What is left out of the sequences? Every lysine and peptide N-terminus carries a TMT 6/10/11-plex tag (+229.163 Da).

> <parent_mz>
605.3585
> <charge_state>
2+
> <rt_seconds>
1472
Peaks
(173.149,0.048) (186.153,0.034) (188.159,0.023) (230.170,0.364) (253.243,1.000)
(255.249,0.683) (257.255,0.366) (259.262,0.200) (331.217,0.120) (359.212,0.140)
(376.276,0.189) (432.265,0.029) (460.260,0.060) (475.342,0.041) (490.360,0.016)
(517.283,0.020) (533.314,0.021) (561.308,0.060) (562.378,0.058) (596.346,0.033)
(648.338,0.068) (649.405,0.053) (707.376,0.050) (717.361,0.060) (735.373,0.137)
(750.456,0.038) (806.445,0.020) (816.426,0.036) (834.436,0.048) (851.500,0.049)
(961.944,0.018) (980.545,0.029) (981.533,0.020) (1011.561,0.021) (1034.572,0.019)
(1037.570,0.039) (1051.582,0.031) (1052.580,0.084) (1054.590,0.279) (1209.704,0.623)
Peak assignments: parent = 1209.704 | whole tag = 230.170 | y1 = 376.276 | b1 = 359.212 | b5 = 735.373 | a1 = 331.217 | b4 = 648.338 | b2 = 460.260 | b5-H2O = 717.361 | b3 = 561.308 | y3 = 562.378 | y4 = 649.405 | a5 = 707.376 | y6 = 851.500 | b6 = 834.436 | y2 = 475.342 | y5 = 750.456 | b6-H2O = 816.426 | parent-H2O 2+ = 596.346 | a2 = 432.265 | a3 = 533.314 | a6 = 806.445
Top hit: ETTSSVK
Certainty: near certain
Alternatives: none found
Mods: only the fixed ones | Formula: C46[13C]8H94N10[15N]2O18 | Theoretical neutral mass: 1208.7018 Da | Bond coverage: 6 of 6 | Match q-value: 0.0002 | Precursor neutral mass: 1208.702 Da | Order not shown by the fragments: none

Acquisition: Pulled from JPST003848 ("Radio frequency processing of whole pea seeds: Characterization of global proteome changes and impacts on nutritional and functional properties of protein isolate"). Material from Lathyrus oleraceus subsp. oleraceus was analysed. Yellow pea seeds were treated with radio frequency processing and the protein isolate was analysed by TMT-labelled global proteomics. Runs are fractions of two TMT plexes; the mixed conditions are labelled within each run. Peptides were generated by digestion with trypsin. MS/MS acquired on Q Exactive.